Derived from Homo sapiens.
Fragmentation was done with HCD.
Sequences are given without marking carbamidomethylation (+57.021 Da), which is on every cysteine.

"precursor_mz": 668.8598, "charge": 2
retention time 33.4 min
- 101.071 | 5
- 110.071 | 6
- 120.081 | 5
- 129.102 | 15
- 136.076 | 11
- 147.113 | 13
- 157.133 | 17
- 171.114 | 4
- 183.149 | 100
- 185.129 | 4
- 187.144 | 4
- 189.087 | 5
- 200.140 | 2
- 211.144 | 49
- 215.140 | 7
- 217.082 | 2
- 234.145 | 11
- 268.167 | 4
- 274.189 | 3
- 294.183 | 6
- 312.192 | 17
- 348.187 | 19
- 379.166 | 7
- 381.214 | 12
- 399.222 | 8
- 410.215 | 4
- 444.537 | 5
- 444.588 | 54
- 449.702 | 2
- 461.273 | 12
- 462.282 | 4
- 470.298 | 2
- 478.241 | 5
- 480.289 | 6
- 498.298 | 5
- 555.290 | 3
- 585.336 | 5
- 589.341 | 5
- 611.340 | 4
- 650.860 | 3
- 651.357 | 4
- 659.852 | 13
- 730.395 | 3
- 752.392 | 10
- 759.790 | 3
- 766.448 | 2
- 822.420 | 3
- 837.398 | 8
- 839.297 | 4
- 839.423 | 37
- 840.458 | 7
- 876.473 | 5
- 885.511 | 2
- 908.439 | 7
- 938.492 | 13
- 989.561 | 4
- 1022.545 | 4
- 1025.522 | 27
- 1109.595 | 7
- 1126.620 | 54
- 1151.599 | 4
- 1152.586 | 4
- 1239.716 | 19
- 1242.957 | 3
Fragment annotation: y1 at 147.113, y2 at 234.145, y3 at 348.187, y4 at 461.273, y6 at 752.392, y7 at 839.423, y8 at 938.492, y9 at 1025.522, b2 at 211.144, b3 at 312.192, b4 at 399.222, y1-H2O at 129.102, b3-H2O at 294.183, b4-H2O at 381.214, a2 at 183.149, parent-H2O++ at 659.852, LT-CO internal at 187.144, TS internal at 189.087, LT internal at 215.140, imm. Q at 101.071, imm. Y at 136.076
Candidate: PLTSVSYQINSK
Posterior probability: 99%
Formula: C59H97N15O20
Theoretical neutral mass: 1335.7034 Da
Share of listed intensity explained: 56%
Backbone bonds with an ion: 9 of 11
From protein: Macrophage mannose receptor 1 (MRC1, P22897)
Position in protein: 224-235
Taxon: Homo sapiens
Observed mass: 1335.705 Da
Stretches of unproven order: P1-L2, Y7-Q8